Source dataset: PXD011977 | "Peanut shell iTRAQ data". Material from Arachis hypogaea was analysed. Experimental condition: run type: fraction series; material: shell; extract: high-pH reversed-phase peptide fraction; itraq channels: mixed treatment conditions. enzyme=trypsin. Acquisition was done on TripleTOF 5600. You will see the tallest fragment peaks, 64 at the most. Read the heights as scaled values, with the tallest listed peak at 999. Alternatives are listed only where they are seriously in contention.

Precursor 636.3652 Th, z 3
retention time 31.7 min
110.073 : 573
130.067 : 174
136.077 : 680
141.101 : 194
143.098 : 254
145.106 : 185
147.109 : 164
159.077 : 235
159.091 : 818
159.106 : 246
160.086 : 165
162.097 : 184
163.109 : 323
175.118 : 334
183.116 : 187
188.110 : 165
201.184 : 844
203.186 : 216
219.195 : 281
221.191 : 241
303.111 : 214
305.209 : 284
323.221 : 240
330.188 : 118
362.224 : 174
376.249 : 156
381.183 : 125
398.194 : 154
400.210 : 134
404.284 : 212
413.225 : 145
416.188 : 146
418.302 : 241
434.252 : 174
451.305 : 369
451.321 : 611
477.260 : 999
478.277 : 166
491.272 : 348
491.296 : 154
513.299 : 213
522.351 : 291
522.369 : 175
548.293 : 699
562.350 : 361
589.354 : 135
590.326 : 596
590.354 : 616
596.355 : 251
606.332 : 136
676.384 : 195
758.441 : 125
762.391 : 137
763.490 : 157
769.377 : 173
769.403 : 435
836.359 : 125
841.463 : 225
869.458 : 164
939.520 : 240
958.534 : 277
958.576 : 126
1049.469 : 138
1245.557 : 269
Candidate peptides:
* [+304.2054]-EGVPATVWQLAK[+304.2054] (near certain, 99%)
Monoisotopic mass: 1906.1138 Da | Precursor error: -20.9 ppm | Bonds covered: 8 of 11 | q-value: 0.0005 | Residues the ladder does not order: P4-A5, T6-V7, Q9-L10
Labelled peaks:
110.073 : 573 "?"
130.067 : 174 "?"
136.077 : 680 "?"
141.101 : 194 "?"
143.098 : 254 "?"
145.106 : 185 "?"
147.109 : 164 "?"
159.077 : 235 "?"
159.091 : 818 "immonium W"
159.106 : 246 "?"
160.086 : 165 "?"
162.097 : 184 "?"
163.109 : 323 "?"
175.118 : 334 "?"
183.116 : 187 "?"
188.110 : 165 "?"
201.184 : 844 "?"
203.186 : 216 "?"
219.195 : 281 "?"
221.191 : 241 "?"
303.111 : 214 "?"
305.209 : 284 "tag ion"
323.221 : 240 "?"
330.188 : 118 "?"
362.224 : 174 "?"
376.249 : 156 "?"
381.183 : 125 "?"
398.194 : 154 "?"
400.210 : 134 "?"
404.284 : 212 "?"
413.225 : 145 "?"
416.188 : 146 "?"
418.302 : 241 "?"
434.252 : 174 "b1"
451.305 : 369 "?"
451.321 : 611 "y1"
477.260 : 999 "?"
478.277 : 166 "?"
491.272 : 348 "b2"
491.296 : 154 "?"
513.299 : 213 "?"
522.351 : 291 "y2"
522.369 : 175 "?"
548.293 : 699 "?"
562.350 : 361 "a3"
589.354 : 135 "?"
590.326 : 596 "?"
590.354 : 616 "b3"
596.355 : 251 "?"
606.332 : 136 "?"
676.384 : 195 "?"
758.441 : 125 "b5"
762.391 : 137 "?"
763.490 : 157 "y4"
769.377 : 173 "?"
769.403 : 435 "?"
836.359 : 125 "?"
841.463 : 225 "b6-H2O"
869.458 : 164 "?"
939.520 : 240 "?"
958.534 : 277 "b7"
958.576 : 126 "?"
1049.469 : 138 "?"
1245.557 : 269 "?"